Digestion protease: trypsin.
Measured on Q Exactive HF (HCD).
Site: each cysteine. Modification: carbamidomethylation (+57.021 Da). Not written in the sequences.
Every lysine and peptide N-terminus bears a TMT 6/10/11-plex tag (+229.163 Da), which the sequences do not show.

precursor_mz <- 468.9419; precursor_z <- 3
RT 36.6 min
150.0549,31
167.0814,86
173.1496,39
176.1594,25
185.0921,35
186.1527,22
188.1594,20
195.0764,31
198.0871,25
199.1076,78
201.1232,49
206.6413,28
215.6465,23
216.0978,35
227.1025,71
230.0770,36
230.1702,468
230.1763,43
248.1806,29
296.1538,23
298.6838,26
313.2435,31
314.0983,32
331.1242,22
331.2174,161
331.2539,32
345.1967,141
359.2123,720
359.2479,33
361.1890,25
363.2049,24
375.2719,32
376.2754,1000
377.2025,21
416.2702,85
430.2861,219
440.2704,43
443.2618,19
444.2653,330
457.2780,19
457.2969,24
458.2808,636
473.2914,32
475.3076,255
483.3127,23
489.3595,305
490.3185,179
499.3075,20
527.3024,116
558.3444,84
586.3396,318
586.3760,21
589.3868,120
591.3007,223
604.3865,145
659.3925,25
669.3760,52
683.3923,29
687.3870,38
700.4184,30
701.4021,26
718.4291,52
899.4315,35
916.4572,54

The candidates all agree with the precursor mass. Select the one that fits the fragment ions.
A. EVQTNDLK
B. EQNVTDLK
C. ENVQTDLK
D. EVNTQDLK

A, which is EVQTNDLK. Matching b and y ions: 9 for A, 5 for B, 5 for C and 6 for D.

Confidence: 0.99
Interpreted peaks: 376.2754 (y1), 489.3595 (y2), 604.3865 (y3), 718.4291 (y4), 359.2123 (b1), 458.2808 (b2), 586.3396 (b3), 687.3870 (b4), 916.4572 (b6), 359.2479 (y1-NH3), 586.3760 (y3-H2O), 700.4184 (y4-H2O), 701.4021 (y4-NH3), 440.2704 (b2-H2O), 669.3760 (b4-H2O), 899.4315 (b6-NH3), 331.2174 (a1), 430.2861 (a2), 558.3444 (a3), 659.3925 (a4), 198.0871 (TN-H2O internal), 216.0978 (TN internal), 230.0770 (ND internal), 331.1242 (TND internal), 230.1702 (tag ion)